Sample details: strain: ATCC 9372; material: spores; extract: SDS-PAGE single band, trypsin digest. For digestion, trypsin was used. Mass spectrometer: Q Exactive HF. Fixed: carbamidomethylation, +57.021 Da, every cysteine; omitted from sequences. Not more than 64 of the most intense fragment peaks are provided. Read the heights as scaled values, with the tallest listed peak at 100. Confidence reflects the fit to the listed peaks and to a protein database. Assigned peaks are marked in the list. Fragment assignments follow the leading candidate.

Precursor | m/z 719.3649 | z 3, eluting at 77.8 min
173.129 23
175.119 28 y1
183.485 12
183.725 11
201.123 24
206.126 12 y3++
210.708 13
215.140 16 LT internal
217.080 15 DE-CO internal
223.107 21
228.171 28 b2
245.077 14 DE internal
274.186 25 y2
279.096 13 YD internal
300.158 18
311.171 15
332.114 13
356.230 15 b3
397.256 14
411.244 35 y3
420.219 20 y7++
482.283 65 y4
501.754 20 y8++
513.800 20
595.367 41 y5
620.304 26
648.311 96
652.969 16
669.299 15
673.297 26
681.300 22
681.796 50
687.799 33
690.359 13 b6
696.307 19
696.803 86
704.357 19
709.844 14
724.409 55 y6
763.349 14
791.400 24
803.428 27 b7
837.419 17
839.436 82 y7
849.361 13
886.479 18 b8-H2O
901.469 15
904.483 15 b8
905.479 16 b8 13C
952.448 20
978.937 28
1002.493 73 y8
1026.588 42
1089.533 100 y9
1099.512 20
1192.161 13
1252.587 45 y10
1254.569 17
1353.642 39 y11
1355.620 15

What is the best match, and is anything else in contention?
#1 VKQNGYLTYSYDELAHVR (very strong)
Probable second peptide in the scan: LSPEKIDDCFDYNYHLK/3 at m/z 719.67, with b2 201.123, y3 397.256, y6 837.419, y7 952.448, y8 1099.512